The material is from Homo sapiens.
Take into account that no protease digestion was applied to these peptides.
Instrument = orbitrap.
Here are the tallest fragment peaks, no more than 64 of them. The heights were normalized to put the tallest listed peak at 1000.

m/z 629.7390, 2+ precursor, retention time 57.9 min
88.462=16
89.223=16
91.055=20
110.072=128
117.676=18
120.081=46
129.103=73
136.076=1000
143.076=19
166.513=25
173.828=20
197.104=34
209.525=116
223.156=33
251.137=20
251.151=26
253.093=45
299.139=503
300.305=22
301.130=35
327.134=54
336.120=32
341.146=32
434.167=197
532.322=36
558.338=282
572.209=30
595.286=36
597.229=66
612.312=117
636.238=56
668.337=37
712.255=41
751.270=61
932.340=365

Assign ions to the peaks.
imm H = 110.072; imm Y = 136.076; int HD = 253.093; a2 = 299.139; int YH = 301.130; b2 = 327.134; int GYD = 336.120; y3 = 434.167; y4 = 597.229; y5 = 712.255; y7 = 932.340

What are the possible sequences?
YYGYDYHDY
Estimated probability: 0.99

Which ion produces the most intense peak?
Identity of m/z 136.076: imm Y - the immonium ion of tyrosine.

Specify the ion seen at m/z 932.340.
m/z 932.340 corresponds to y7, i.e. the last 7 residues (GYDYHDY), charge 1+.